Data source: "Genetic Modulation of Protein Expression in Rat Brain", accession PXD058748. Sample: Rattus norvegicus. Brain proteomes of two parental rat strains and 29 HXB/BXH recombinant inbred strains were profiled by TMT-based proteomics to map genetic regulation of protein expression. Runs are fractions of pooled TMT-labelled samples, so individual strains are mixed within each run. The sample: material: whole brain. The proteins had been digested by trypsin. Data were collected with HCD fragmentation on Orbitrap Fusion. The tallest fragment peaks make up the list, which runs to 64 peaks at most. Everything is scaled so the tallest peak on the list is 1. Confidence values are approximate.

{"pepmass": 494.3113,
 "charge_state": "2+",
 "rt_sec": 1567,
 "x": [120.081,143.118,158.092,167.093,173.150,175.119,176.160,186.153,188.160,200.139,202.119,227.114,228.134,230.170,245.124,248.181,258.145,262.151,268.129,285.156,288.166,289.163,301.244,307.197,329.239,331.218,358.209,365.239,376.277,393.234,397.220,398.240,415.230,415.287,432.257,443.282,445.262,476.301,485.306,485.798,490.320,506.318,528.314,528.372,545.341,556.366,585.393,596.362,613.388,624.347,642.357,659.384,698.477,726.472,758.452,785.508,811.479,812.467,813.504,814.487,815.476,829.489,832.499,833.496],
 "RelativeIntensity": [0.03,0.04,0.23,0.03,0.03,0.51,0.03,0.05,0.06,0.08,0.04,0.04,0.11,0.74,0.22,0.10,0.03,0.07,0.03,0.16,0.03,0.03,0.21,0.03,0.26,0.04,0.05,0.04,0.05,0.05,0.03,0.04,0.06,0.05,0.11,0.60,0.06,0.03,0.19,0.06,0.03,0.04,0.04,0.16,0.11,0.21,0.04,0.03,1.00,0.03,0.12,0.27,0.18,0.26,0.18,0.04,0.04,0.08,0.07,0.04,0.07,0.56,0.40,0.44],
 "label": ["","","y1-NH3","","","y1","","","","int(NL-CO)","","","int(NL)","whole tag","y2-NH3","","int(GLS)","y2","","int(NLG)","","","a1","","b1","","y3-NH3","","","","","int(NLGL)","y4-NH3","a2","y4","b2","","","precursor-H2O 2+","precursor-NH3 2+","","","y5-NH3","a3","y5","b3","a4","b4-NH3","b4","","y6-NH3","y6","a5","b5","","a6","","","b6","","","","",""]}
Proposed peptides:
- (tmt)-VNLGLSR - 99%
Chemical formula: C40[13C]4H79N12[15N]O12
Mass error: +0.5 ppm
Explained intensity: 69%
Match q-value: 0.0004
From protein: Uncharacterized protein RGD1561492_predicted (Tmem141, A6JT91)
Position in protein: 2-8
Organism: Rattus norvegicus
Precursor neutral mass: 986.608 Da